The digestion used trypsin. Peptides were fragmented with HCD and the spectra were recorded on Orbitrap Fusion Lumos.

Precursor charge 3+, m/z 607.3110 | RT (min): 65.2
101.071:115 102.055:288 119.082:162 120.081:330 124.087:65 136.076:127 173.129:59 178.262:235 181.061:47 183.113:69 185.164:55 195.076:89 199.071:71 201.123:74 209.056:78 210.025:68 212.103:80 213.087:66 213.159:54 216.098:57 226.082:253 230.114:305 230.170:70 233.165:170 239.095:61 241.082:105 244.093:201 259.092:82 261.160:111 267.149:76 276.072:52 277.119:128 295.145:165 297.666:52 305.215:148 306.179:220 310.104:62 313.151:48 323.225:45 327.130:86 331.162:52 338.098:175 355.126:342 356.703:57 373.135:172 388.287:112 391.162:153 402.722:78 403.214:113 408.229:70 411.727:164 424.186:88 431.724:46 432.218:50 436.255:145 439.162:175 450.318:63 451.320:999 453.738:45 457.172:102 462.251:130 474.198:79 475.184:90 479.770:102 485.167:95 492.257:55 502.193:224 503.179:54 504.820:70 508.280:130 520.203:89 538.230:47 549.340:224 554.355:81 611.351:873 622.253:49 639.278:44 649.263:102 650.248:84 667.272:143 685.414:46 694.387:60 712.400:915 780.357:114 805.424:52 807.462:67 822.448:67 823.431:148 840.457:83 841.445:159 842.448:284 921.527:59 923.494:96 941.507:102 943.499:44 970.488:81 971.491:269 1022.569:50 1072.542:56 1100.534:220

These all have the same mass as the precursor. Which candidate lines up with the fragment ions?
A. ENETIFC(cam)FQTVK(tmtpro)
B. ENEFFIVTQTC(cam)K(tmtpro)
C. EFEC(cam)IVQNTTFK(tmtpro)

B, i.e. ENEFFIVTQTC(cam)K(tmtpro).

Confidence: 99%
Assigned peaks: 101.071 -> Imm-Q | 102.055 -> a1 | 120.081 -> Imm-F | 173.129 -> internal VT-28 | 183.113 -> internal VT-18 | 185.164 -> internal IV-28 | 201.123 -> internal VT | 212.103 -> internal TQ-18 | 213.159 -> internal IV | 216.098 -> a2 | 226.082 -> b2-18 | 230.114 -> internal TQ | 233.165 -> internal FI-28 | 244.093 -> b2 | 261.160 -> internal FI | 267.149 -> internal FF-28 | 277.119 -> internal EF | 295.145 -> internal FF | 297.666 -> y2-17^2 | 305.215 -> whole tag | 306.179 -> y2^2 | 313.151 -> internal TQT-18 | 331.162 -> internal TQT | 355.126 -> b3-18 | 356.703 -> y3^2 | 373.135 -> b3 | 391.162 -> internal NEF | 408.229 -> internal FFI | 411.727 -> y4-18^2 | 424.186 -> internal EFF | 451.320 -> y1 | 462.251 -> y5-18^2 | 502.193 -> b4-18 | 503.179 -> b4-17 | 520.203 -> b4 | 538.230 -> internal NEFF | 611.351 -> y2 | 639.278 -> a5 | 649.263 -> b5-18 | 650.248 -> b5-17 | 667.272 -> b5 | 694.387 -> y3-18 | 712.400 -> y3 | 780.357 -> b6 | 822.448 -> y4-18 | 823.431 -> y4-17 | 840.457 -> y4 | 923.494 -> y5-18 | 941.507 -> y5 | 1022.569 -> y6-18